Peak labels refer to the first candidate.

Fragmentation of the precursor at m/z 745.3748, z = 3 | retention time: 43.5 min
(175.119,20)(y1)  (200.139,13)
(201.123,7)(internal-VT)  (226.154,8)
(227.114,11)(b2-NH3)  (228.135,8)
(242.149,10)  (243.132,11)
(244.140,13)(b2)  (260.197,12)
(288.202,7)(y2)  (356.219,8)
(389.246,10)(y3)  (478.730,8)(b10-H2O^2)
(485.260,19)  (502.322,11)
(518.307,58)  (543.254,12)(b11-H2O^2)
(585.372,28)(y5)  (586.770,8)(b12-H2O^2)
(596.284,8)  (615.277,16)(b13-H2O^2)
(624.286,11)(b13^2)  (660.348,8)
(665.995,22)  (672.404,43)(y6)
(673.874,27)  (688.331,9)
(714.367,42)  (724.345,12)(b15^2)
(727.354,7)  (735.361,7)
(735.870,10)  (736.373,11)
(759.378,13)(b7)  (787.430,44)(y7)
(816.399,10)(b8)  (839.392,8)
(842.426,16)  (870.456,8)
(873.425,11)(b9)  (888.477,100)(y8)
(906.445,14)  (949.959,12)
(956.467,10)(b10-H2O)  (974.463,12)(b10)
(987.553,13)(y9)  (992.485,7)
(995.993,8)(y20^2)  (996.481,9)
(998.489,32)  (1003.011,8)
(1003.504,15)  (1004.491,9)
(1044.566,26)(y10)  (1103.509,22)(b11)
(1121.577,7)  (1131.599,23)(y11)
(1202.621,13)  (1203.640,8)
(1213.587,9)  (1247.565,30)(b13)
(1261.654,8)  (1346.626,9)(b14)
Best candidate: SRPPSYAGGTESGVTDSPVTLR, high, 99%
Theoretical neutral mass: 2233.0975 Da
Precursor mass error: +2.3 ppm
Backbone bonds with an ion: 15 of 21
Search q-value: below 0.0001
Protein's organism: Nasonia vitripennis
Observed mass: 2233.103 Da
Order taken from the database: S1-R2, P3-A7, P18-V19

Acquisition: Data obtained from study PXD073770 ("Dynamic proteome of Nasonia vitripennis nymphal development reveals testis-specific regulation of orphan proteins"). Sample source (organism): Nasonia vitripennis. Digest: trypsin. Spectra were acquired on Q Exactive HF.